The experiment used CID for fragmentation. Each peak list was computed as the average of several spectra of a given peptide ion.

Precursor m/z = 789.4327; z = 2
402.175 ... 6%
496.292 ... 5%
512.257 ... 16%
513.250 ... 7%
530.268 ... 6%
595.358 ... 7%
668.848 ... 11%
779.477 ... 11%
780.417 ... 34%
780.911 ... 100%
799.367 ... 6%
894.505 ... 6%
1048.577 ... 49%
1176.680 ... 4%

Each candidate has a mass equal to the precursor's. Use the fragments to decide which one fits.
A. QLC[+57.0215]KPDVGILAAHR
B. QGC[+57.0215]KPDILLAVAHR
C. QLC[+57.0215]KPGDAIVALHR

Answer C: QLC[+57.0215]KPGDAIVALHR. Counting the matched b and y ions gives 5 for A, 2 for B and 10 for C.

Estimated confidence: firm, 99%
Matched peaks: 402.175 (b3); 496.292 (y4); 512.257 (b4-H2O); 530.268 (b4); 595.358 (y5); 668.848 (y12++); 779.477 (y7); 780.417 (parent-H2O++); 780.911 (parent-NH3++); 799.367 (b7); 894.505 (y8); 1048.577 (y10); 1176.680 (y11)